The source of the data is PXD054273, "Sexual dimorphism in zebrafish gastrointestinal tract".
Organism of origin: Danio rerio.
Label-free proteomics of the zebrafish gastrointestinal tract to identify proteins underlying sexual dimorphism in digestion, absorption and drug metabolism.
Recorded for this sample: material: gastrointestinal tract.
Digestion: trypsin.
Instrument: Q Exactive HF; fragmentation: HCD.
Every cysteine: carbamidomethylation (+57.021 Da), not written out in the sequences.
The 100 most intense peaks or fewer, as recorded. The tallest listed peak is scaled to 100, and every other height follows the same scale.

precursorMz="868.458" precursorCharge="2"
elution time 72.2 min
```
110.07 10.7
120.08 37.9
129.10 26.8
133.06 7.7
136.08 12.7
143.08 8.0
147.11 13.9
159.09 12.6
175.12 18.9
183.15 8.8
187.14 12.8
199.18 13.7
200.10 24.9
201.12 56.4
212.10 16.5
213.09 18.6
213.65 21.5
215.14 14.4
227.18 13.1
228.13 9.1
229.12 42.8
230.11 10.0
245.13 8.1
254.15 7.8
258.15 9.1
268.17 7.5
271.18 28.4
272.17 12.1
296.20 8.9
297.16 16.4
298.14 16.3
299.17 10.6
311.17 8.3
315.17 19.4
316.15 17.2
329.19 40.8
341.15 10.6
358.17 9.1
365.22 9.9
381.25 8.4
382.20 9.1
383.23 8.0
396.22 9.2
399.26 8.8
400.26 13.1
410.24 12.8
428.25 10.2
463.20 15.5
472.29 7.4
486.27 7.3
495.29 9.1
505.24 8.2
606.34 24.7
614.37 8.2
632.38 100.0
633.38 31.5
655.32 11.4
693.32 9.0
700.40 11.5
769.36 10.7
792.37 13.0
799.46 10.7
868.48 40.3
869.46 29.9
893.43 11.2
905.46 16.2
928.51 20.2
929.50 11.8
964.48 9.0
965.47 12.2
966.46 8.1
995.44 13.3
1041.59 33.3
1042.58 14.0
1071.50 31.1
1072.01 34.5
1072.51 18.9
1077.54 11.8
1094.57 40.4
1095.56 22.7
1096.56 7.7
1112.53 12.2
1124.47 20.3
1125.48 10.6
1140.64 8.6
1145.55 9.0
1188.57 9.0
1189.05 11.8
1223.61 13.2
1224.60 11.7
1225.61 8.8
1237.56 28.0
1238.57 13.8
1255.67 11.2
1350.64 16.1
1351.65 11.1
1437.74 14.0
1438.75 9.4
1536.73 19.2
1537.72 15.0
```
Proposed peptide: AAGVTIEPFW[+31.9898]PGLFAK (strong, 85%)
PTMs: dioxidation on W10 | Matched intensity: 33% | Cleavages seen: 8 of 15 | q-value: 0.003 | From protein: Large ribosomal subunit protein P1 (rplp1, Q6P5K5) | Location: 34-49 | Organism: Danio rerio | Neutral mass: 1734.901 Da
Assigned peaks:
mz,ion
147.11,y1
365.22,y3
632.38,y6
1094.57,y9
1223.61,y10
1437.74,y12
143.08,b2
200.10,b3
299.17,b4
129.10,y1-H2O
201.12,y2-NH3
1077.54,y9-NH3
382.20,b5-H2O
495.29,b6-H2O
271.18,a4
228.13,internal AGV
258.15,internal GVT
268.17,internal PGL
463.20,internal PFW[+31.9898]
120.08,immonium F
159.09,immonium W
633.38,y6+i
1095.56,y9+i
1096.56,y9+2i
1438.75,y12+i